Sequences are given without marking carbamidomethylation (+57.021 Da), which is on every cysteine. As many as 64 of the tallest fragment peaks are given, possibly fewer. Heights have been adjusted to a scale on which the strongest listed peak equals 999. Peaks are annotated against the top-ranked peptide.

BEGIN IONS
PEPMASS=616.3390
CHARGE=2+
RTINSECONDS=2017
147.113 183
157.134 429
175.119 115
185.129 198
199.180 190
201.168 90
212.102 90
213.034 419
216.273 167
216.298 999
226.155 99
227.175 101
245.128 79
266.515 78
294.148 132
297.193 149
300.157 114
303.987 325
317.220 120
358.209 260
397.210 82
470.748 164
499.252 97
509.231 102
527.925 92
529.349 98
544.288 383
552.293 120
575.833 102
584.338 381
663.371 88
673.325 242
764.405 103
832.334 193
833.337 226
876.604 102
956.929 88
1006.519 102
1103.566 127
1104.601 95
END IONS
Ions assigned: {"147.113": "y1", "226.155": "b2", "294.148": "y2", "552.293": "y10²⁺", "584.338": "precursor-CH4SO²⁺", "764.405": "y7", "1006.519": "y9", "1103.566": "y10"}
Proposed peptide: KPELGVNSIM[+15.9949]K, probability 90%
Formula: C53H94N14O17S
Precursor mass error: -0.6 ppm
Intensity explained: 17%
Bonds covered: 5 of 10
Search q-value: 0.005
Precursor neutral mass: 1230.663 Da
Order not fixed by the main ion series: E3-L4, G5-I9

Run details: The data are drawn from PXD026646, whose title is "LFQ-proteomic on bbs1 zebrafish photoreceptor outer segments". Sample from Danio rerio. The sample: material: photoreceptor outer segments (retina); genotype: bbs1 knockout; time: adult, 5 months; extract: sucrose gradient enriched outer segments. Enzyme: trypsin. Instrument: Q Exactive HF (fragmentation by HCD).